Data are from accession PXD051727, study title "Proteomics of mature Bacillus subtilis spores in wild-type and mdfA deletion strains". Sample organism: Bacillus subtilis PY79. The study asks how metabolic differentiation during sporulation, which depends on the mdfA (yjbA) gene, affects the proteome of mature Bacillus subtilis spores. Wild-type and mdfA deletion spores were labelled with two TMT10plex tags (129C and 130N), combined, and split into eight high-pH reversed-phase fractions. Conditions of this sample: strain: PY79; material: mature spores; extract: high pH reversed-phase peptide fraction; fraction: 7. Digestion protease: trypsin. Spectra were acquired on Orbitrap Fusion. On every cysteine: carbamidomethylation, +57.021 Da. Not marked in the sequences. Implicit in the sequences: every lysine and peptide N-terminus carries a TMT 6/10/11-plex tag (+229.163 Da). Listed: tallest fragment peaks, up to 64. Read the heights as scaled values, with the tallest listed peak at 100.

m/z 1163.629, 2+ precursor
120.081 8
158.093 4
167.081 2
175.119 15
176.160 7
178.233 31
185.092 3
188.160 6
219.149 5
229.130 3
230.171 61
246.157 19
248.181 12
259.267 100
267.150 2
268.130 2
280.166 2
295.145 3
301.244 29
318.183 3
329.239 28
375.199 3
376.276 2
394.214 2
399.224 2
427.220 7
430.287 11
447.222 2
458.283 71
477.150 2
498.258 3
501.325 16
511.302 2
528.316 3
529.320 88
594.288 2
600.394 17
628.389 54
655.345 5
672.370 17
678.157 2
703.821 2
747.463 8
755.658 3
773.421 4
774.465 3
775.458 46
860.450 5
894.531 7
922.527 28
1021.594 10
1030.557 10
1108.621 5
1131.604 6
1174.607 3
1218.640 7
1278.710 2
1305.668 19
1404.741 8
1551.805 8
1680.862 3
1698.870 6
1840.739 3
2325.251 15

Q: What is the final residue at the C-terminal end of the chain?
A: The residue is arginine (R).

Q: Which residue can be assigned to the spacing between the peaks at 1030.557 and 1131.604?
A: A difference of 101.047 is observed; it matches threonine (T), residue mass 101.048.

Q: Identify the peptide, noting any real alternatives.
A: VEAVFFVSSTGLSTPSIEAR [99%]

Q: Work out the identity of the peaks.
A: F immonium (120.081), y1-NH3+ (158.093), PS-H2O internal (167.081), y1+ (175.119), PS internal (185.092), y2-NH3+ (229.130), tag ion (230.171), y2+ (246.157), FF-CO internal (267.150), FF internal (295.145), a1+ (301.244), AVF internal (318.183), b1+ (329.239), y3+ (375.199), VFF internal (394.214), LSTP internal (399.224), PSIE internal (427.220), a2+ (430.287), EAVF internal (447.222), b2+ (458.283), PSIEA internal (498.258), a3+ (501.325), b3+ (529.320), a4+ (600.394), b4+ (628.389), y6-NH3+ (655.345), y6+ (672.370), a5+ (747.463), y7+ (773.421), b5+ (775.458), y8+ (860.450), a6+ (894.531), b6+ (922.527), b7+ (1021.594), y10+ (1030.557), b8+ (1108.621), y11+ (1131.604), y12+ (1218.640), y13+ (1305.668), y14+ (1404.741), y15+ (1551.805), y16-H2O+ (1680.862), y16+ (1698.870)

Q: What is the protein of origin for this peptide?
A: Putative chalcone synthase (bcsA, P54157), residues 104 to 123 (not unique: other genes encoding it, 1).

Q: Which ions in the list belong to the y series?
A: y1, y2, y3, y6, y7, y8, y10, y11, y12, y13, y14, y15 and y16.

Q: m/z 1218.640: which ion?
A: The m/z 1218.640 peak is y12+, meaning the last 12 residues (STGLSTPSIEAR), charge 1+.